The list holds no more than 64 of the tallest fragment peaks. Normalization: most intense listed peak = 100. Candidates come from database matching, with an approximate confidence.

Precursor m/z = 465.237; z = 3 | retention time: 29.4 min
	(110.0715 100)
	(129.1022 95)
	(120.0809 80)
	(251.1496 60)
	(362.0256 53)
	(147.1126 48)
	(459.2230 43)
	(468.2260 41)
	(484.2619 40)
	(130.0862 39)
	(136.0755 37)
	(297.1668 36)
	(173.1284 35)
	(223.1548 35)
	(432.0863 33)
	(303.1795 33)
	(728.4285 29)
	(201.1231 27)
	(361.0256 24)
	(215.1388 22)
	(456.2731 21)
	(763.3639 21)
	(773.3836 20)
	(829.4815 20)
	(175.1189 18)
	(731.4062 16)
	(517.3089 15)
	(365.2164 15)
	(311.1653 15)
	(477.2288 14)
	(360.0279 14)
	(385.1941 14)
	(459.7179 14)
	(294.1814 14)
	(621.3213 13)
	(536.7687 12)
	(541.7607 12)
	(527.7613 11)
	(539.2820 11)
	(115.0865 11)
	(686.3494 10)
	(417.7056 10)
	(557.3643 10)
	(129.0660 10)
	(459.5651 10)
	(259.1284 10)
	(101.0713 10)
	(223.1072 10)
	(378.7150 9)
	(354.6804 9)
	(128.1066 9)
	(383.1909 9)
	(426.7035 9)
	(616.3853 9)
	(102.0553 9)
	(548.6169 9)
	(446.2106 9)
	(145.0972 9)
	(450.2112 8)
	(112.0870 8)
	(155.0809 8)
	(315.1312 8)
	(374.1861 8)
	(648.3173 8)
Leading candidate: NRNVHSGSTFFK
Match confidence: 99%
Mods: none
Matched intensity: 43%
From protein: Inter-alpha-trypsin inhibitor heavy chain H4 (ITIH4, Q14624)
Species: Homo sapiens
Peak identities:
	(110.0715 100) <immonium H>
	(129.1022 95) <y1-H2O>
	(120.0809 80) <immonium F>
	(251.1496 60) <unknown>
	(362.0256 53) <unknown>
	(147.1126 48) <y1>
	(459.2230 43) <unknown>
	(468.2260 41) <b9-H2O^2+>
	(484.2619 40) <b4>
	(130.0862 39) <y1-NH3>
	(136.0755 37) <unknown>
	(297.1668 36) <unknown>
	(173.1284 35) <unknown>
	(223.1548 35) <unknown>
	(432.0863 33) <unknown>
	(303.1795 33) <unknown>
	(728.4285 29) <unknown>
	(201.1231 27) <unknown>
	(361.0256 24) <unknown>
	(215.1388 22) <unknown>
	(456.2731 21) <unknown>
	(763.3639 21) <unknown>
	(773.3836 20) <y7>
	(829.4815 20) <unknown>
	(175.1189 18) <unknown>
	(731.4062 16) <unknown>
	(517.3089 15) <unknown>
	(365.2164 15) <unknown>
	(311.1653 15) <b5^2+>
	(477.2288 14) <b9^2+>
	(360.0279 14) <unknown>
	(385.1941 14) <b3>
	(459.7179 14) <unknown>
	(294.1814 14) <y2>
	(621.3213 13) <b5>
	(536.7687 12) <unknown>
	(541.7607 12) <b10-H2O^2+>
	(527.7613 11) <unknown>
	(539.2820 11) <unknown>
	(115.0865 11) <unknown>
	(686.3494 10) <y6>
	(417.7056 10) <b8-H2O^2+>
	(557.3643 10) <unknown>
	(129.0660 10) <unknown>
	(459.5651 10) <precursor-NH3^3+>
	(259.1284 10) <unknown>
	(101.0713 10) <unknown>
	(223.1072 10) <unknown>
	(378.7150 9) <unknown>
	(354.6804 9) <b6^2+>
	(128.1066 9) <unknown>
	(383.1909 9) <b7^2+>
	(426.7035 9) <b8^2+>
	(616.3853 9) <unknown>
	(102.0553 9) <unknown>
	(548.6169 9) <unknown>
	(446.2106 9) <unknown>
	(145.0972 9) <unknown>
	(450.2112 8) <unknown>
	(112.0870 8) <immonium R-NH3>
	(155.0809 8) <unknown>
	(315.1312 8) <unknown>
	(374.1861 8) <b7-H2O^2+>
	(648.3173 8) <unknown>

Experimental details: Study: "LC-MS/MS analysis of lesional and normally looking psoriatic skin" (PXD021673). The specimen is from Homo sapiens. Conditions of this sample: material: healthy skin; clinical group: healthy volunteer. The protease used was trypsin. Instrument and fragmentation method: Q Exactive, HCD.